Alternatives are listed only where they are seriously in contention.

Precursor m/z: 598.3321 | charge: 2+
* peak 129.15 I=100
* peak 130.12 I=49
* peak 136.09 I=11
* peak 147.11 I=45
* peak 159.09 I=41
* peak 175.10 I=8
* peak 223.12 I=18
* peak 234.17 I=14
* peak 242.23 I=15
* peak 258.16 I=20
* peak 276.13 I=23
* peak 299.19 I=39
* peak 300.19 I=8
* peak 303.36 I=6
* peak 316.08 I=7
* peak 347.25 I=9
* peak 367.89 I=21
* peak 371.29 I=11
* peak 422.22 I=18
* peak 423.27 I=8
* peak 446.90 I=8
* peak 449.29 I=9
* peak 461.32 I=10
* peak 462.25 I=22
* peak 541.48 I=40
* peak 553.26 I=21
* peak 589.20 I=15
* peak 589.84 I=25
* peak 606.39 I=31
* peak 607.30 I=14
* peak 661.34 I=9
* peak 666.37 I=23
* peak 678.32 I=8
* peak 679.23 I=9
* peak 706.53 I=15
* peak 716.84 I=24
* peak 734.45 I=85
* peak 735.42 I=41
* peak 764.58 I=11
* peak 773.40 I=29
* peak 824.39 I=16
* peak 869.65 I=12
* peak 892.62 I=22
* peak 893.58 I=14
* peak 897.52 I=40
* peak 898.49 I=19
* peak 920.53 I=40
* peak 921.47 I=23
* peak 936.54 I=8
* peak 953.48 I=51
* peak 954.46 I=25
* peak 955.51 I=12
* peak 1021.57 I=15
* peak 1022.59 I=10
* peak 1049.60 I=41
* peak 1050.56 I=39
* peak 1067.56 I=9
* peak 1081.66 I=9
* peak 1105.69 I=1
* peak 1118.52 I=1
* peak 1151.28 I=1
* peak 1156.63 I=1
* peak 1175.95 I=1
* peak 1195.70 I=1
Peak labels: 129.15 [y1-H2O], 147.11 [y1], 159.09 [W immonium], 258.16 [y2-H2O], 276.13 [y2], 299.19 [b3], 367.89 [b7++], 449.29 [y7++], 462.25 [y3], 589.20 [p-H2O++], 606.39 [b6], 607.30 [b6 isotope], 734.45 [b7], 735.42 [b7 isotope], 897.52 [y7], 898.49 [y7 isotope], 920.53 [b8], 921.47 [b8 isotope], 1021.57 [a9], 1049.60 [b9]
Top hit: AARPPLQWEK
Est. probability: 0.98
Also possible: n/a
Mods: none
Elemental formula: C55H86N16O14
Mass error: -1.1 ppm
Share of listed intensity explained: 51%
Bond coverage: 5 of 9
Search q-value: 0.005
Source protein: Pleckstrin homology domain-containing family G member 3 (Plekhg3, Q4VAC9)
Position in protein: 1062-1071
Taxon: Mus musculus
Neutral mass: 1194.650 Da
Order taken from the database: A1-R3, P4-L6

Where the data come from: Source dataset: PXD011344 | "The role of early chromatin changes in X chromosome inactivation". The origin of the sample is Mus musculus. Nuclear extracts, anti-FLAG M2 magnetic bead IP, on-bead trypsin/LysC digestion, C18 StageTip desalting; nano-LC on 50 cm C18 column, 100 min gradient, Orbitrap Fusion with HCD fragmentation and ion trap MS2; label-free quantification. Conditions of this sample: strain: TX1072 female embryonic stem cell line or derived clone; material: embryonic stem cell nuclear extract; extract: anti-FLAG immunoprecipitation, on-bead digest. Protease used: trypsin. The measurements used Orbitrap Fusion as the mass spectrometer and HCD for fragmentation. Fragments were measured at unit resolution, so match them within 0.5 m/z.